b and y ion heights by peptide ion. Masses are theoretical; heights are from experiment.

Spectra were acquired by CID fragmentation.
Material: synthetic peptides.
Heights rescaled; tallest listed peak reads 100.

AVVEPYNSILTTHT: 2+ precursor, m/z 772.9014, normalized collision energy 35
270.181 6 b3
358.172 3 y3
399.224 16 b4
459.220 5 y4
525.267 1 y9^2+
572.304 15 y5
573.793 32 y10^2+
638.314 12 y11^2+
659.340 4 b6
685.388 5 y6
687.849 31 y12^2+
713.372 32 b13^2+
737.383 4 y13^2+
860.415 2 b8
886.463 6 y8
973.499 7 b9
1049.526 3 y9
1086.583 4 b10
1146.579 100 y10
1187.631 3 b11
1275.622 18 y11
1374.690 4 y12

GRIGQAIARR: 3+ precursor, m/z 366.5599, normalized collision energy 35
166.114 1 y2^2+
175.119 53 y1
201.632 6 y3^2+
214.130 14 b2
256.651 5 b5^2+
258.174 14 y4^2+
292.169 10 b6^2+
293.693 15 y5^2+
327.214 5 b3
331.220 22 y2
348.711 22 b7^2+
357.722 22 y6^2+
384.235 16 b4
386.233 81 y7^2+
402.257 67 y3
442.775 100 y8^2+
462.280 51 b9^2+
512.294 22 b5
515.341 9 y4
583.331 60 b6
586.378 4 y5
696.415 6 b7
767.452 5 b8

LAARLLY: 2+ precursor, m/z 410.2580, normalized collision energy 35
182.081 50 y1
185.128 23 b2
256.166 2 b3
295.165 7 y2
319.721 18 b6^2+
353.716 1 y6^2+
525.351 15 b5
564.350 4 y4
635.388 71 y5
638.435 100 b6
706.425 15 y6

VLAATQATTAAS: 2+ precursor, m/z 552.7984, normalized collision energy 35
213.160 12 b2
284.197 12 b3
349.172 12 y4
355.234 12 b4
450.219 100 y5
456.282 56 b5
521.257 31 y6
584.340 19 b6
649.315 12 y7
655.377 19 b7
750.363 12 y8
756.425 31 b8
821.400 6 y9
857.473 12 b9
892.437 19 y10
928.510 37 b10
999.547 12 b11